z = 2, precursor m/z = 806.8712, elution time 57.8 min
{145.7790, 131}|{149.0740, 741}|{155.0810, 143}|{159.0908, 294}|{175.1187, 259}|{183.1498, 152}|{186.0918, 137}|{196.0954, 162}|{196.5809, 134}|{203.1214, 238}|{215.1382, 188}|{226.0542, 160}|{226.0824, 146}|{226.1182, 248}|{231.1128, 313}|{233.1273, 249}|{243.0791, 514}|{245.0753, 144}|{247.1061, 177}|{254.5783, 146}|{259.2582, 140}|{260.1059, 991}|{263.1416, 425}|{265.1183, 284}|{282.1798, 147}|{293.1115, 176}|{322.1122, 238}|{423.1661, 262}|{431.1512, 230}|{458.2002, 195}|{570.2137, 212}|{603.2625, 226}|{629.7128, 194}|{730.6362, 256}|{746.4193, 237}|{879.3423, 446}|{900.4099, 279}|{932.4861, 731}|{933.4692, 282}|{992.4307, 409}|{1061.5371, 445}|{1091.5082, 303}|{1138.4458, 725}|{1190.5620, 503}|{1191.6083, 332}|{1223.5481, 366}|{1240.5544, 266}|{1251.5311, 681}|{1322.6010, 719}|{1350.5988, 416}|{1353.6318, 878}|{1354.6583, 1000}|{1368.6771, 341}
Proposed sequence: MQYEEGERDLVML (very strong, 99%)
Calculated monoisotopic mass: 1611.7273 Da; Precursor mass error: +0.4 ppm; Explained intensity: 43%; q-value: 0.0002; Protein: Saccharopine dehydrogenase [NADP(+), L-glutamate-forming] (MMYC01_204197, A0A175W342); Organism: Madurella mycetomatis; Residues whose order the peaks leave open: M1-Q2, G6-E7, R8-D9, M12-L13
Annotated peaks:
mz,ion
243.0791,b2-NH3+
260.1059,b2+
263.1416,y2+
423.1661,b3+
458.2002,internal-GERD
746.4193,y6+
932.4861,y8+
1061.5371,y9+
1138.4458,b9+
1190.5620,y10+
1251.5311,b10+
1322.6010,a11+
1350.5988,b11+
1353.6318,y11+

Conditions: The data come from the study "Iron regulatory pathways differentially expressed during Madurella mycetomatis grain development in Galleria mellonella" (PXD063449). The sample was obtained from Madurella mycetomatis. Conditions of this sample: strain: MM55; material: mycelia; treatment: iron limitation; time: 7 days; medium: iron-deplete yeast nitrogen base with glucose and glutamine, pH 6.5; extract: SDS lysate, FASP tryptic digest. Digested with trypsin. Fragmentation by HCD; spectra measured on Q Exactive.